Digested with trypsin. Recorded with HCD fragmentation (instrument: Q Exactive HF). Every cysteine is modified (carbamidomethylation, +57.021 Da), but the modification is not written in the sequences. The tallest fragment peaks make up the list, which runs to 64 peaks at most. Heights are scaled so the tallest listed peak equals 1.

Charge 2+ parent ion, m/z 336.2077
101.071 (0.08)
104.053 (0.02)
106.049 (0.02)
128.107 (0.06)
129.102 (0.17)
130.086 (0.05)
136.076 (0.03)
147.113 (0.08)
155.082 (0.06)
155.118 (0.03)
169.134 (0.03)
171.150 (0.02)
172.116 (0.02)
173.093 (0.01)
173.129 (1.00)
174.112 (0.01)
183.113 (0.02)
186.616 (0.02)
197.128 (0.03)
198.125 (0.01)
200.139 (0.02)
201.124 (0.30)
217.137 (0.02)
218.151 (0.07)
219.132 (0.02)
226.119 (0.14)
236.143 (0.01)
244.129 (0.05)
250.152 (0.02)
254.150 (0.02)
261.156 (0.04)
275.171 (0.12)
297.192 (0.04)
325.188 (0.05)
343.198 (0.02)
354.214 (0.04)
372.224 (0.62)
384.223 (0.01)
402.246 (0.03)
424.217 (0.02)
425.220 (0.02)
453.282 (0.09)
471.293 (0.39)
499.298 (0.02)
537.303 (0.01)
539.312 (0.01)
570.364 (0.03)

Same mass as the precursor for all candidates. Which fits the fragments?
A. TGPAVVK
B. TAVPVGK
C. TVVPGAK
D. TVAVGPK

C
Matched b and y ions per candidate: 2 for A, 3 for B, 8 for C and 4 for D.

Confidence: secure
Identified fragments: 147.113 y(1) +K | 218.151 y(2) +A | 275.171 y(3) +G | 372.224 y(4) +P | 186.616 y(4)++ | 471.293 y(5) +V | 570.364 y(6) +V | 201.124 b(2) +TV | 129.102 y(1)-H2O | 130.086 y(1)-NH3 | 200.139 y(2)-H2O | 354.214 y(4)-H2O | 183.113 b(2)-H2O | 173.129 a(2) | 155.082 internal PG | 169.134 internal VP-CO | 197.128 internal VP | 226.119 internal PGA | 254.150 internal VPG | 325.188 internal VPGA